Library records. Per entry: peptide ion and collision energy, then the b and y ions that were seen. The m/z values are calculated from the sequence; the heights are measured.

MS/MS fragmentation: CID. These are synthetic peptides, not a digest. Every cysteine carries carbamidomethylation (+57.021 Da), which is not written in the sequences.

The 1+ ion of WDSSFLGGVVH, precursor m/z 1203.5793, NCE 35
m/z 902.473 intensidad 100.0 y9
m/z 1048.510 intensidad 50.0 b10
m/z 949.441 intensidad 44.0 b9
m/z 468.257 intensidad 20.0 y5
m/z 581.341 intensidad 11.9 y6
m/z 728.409 intensidad 9.5 y7
m/z 815.441 intensidad 7.0 y8
m/z 850.373 intensidad 6.7 b8
m/z 1017.500 intensidad 5.0 y10
m/z 411.235 intensidad 4.6 y4
m/z 736.330 intensidad 4.0 b6
m/z 389.146 intensidad 2.8 b3
m/z 793.352 intensidad 2.8 b7
m/z 623.246 intensidad 1.8 b5
m/z 354.214 intensidad 0.9 y3

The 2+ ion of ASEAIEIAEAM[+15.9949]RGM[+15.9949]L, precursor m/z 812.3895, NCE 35
m/z 746.842 intensidad 100.0 b14++
m/z 910.412 intensidad 45.8 y8
m/z 839.375 intensidad 33.1 y7
m/z 673.324 intensidad 25.9 b13++
m/z 710.332 intensidad 25.8 y6
m/z 1152.539 intensidad 20.9 y10
m/z 1288.620 intensidad 18.5 b12
m/z 639.295 intensidad 18.0 y5
m/z 714.367 intensidad 17.6 b7
m/z 1023.496 intensidad 16.5 y9
m/z 785.404 intensidad 15.0 b8
m/z 914.447 intensidad 13.9 b9
m/z 492.260 intensidad 12.9 y4
m/z 985.484 intensidad 11.1 b10
m/z 1132.519 intensidad 10.5 b11
m/z 601.283 intensidad 10.1 b6
m/z 1345.642 intensidad 8.9 b13
m/z 472.240 intensidad 4.6 b5
m/z 733.355 intensidad 4.4 y13++
m/z 336.159 intensidad 3.9 y3
m/z 359.156 intensidad 3.3 b4
m/z 1265.623 intensidad 3.3 y11
m/z 644.814 intensidad 2.9 b12++
m/z 279.137 intensidad 2.0 y2
m/z 776.871 intensidad 2.0 y14++
m/z 512.252 intensidad 2.0 y9++
m/z 288.119 intensidad 1.1 b3
m/z 633.315 intensidad 1.1 y11++
m/z 1336.660 intensidad 1.0 y12
m/z 668.834 intensidad 0.5 y12++
m/z 1492.677 intensidad 0.2 b14
m/z 420.191 intensidad 0.2 y7++
m/z 1465.703 intensidad 0.1 y13

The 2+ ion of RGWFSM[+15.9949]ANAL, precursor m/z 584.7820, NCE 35
m/z 519.235 intensidad 100.0 b9++
m/z 966.425 intensidad 9.0 b8
m/z 547.278 intensidad 8.1 b4
m/z 203.139 intensidad 7.7 y2
m/z 781.345 intensidad 7.2 b6
m/z 852.382 intensidad 5.6 b7
m/z 1037.462 intensidad 5.5 b9
m/z 483.716 intensidad 5.5 b8++
m/z 400.209 intensidad 3.3 b3
m/z 622.286 intensidad 2.7 y6
m/z 769.355 intensidad 2.7 y7
m/z 388.219 intensidad 2.2 y4
m/z 535.254 intensidad 2.2 y5
m/z 634.310 intensidad 1.9 b5
m/z 426.695 intensidad 1.5 b7++
m/z 317.182 intensidad 1.2 y3
m/z 955.434 intensidad 1.0 y8
m/z 391.176 intensidad 0.7 b6++
m/z 214.130 intensidad 0.4 b2
m/z 1012.456 intensidad 0.2 y9

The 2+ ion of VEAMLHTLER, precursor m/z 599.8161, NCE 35
m/z 485.761 intensidad 100.0 y8++
m/z 655.352 intensidad 87.8 y5
m/z 768.436 intensidad 52.5 y6
m/z 518.293 intensidad 36.5 y4
m/z 970.514 intensidad 33.5 y8
m/z 300.155 intensidad 22.1 b3
m/z 550.282 intensidad 19.5 y9++
m/z 899.477 intensidad 19.3 y7
m/z 681.339 intensidad 16.4 b6
m/z 229.118 intensidad 15.0 b2
m/z 417.246 intensidad 9.7 y3
m/z 450.242 intensidad 9.7 y7++
m/z 1024.513 intensidad 8.4 b9
m/z 384.722 intensidad 7.0 y6++
m/z 544.280 intensidad 6.5 b5
m/z 431.196 intensidad 6.0 b4
m/z 328.180 intensidad 5.7 y5++
m/z 782.387 intensidad 5.6 b7
m/z 304.162 intensidad 4.6 y2
m/z 895.471 intensidad 3.2 b8
m/z 175.119 intensidad 2.7 y1
m/z 341.173 intensidad 2.3 b6++
m/z 1099.556 intensidad 1.7 y9
m/z 512.760 intensidad 0.6 b9++
m/z 448.239 intensidad 0.1 b8++

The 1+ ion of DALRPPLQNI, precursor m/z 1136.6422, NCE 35
m/z 1021.615 intensidad 100.0 y9
m/z 681.393 intensidad 42.2 y6
m/z 837.494 intensidad 16.8 y7
m/z 456.257 intensidad 7.4 b4
m/z 1005.548 intensidad 7.1 b9
m/z 891.505 intensidad 5.6 b8
m/z 950.578 intensidad 2.8 y8
m/z 763.446 intensidad 1.3 b7
m/z 584.340 intensidad 1.3 y5
m/z 553.309 intensidad 0.3 b5
m/z 487.287 intensidad 0.1 y4
m/z 374.203 intensidad 0.1 y3
m/z 650.362 intensidad 0.1 b6

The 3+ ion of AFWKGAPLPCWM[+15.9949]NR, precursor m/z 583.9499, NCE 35
m/z 440.184 intensidad 100.0 y6++
m/z 871.482 intensidad 53.9 b8
m/z 879.360 intensidad 25.8 y6
m/z 564.787 intensidad 19.7 b10++
m/z 766.368 intensidad 19.4 y12++
m/z 436.197 intensidad 18.9 y3
m/z 436.245 intensidad 18.9 b8++
m/z 379.703 intensidad 13.6 b7++
m/z 545.252 intensidad 10.2 y8++
m/z 622.277 intensidad 8.4 y4
m/z 661.346 intensidad 5.7 b6
m/z 782.307 intensidad 5.5 y5
m/z 609.281 intensidad 4.0 y10++
m/z 758.398 intensidad 3.5 b7
m/z 484.771 intensidad 3.2 b9++
m/z 533.287 intensidad 2.8 b4
m/z 788.365 intensidad 2.6 b13++
m/z 673.329 intensidad 2.4 y11++
m/z 657.826 intensidad 2.2 b11++
m/z 219.113 intensidad 2.0 b2
m/z 311.642 intensidad 1.9 y4++
m/z 289.162 intensidad 1.6 y2
m/z 992.444 intensidad 1.3 y7
m/z 175.119 intensidad 1.3 y1
m/z 405.192 intensidad 1.2 b3
m/z 1128.566 intensidad 0.9 b10
m/z 331.176 intensidad 0.8 b6++
m/z 590.309 intensidad 0.8 b5
m/z 968.535 intensidad 0.6 b9
m/z 1160.534 intensidad 0.1 y9
m/z 267.147 intensidad 0.1 b4++
m/z 1217.555 intensidad 0.1 y10

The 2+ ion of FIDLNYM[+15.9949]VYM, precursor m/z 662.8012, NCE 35
m/z 559.225 intensidad 100.0 y4
m/z 766.377 intensidad 60.0 b6
m/z 313.122 intensidad 46.4 y2
m/z 1012.481 intensidad 41.8 b8
m/z 603.314 intensidad 36.9 b5
m/z 722.289 intensidad 31.1 y5
m/z 913.412 intensidad 26.0 b7
m/z 489.271 intensidad 24.2 b4
m/z 1175.544 intensidad 22.8 b9
m/z 836.332 intensidad 14.9 y6
m/z 376.187 intensidad 13.0 b3
m/z 412.190 intensidad 11.2 y3
m/z 949.416 intensidad 8.9 y7
m/z 1064.443 intensidad 6.4 y8
m/z 261.160 intensidad 5.9 b2
m/z 1177.527 intensidad 4.2 y9

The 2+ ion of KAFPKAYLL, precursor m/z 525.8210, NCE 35
m/z 704.434 intensidad 100.0 y6
m/z 922.540 intensidad 89.9 y8
m/z 460.274 intensidad 75.4 b8++
m/z 851.503 intensidad 67.2 y7
m/z 347.208 intensidad 63.8 b3
m/z 806.456 intensidad 31.5 b7
m/z 919.540 intensidad 22.1 b8
m/z 245.186 intensidad 20.5 y2
m/z 572.355 intensidad 18.7 b5
m/z 643.393 intensidad 15.6 b6
m/z 200.139 intensidad 13.9 b2
m/z 426.255 intensidad 11.9 y7++
m/z 444.261 intensidad 11.4 b4
m/z 607.381 intensidad 9.5 y5
m/z 403.732 intensidad 6.4 b7++
m/z 408.249 intensidad 5.1 y3
m/z 479.286 intensidad 3.5 y4
m/z 304.194 intensidad 2.3 y5++
m/z 352.721 intensidad 1.0 y6++
m/z 322.200 intensidad 0.8 b6++
m/z 222.634 intensidad 0.1 b4++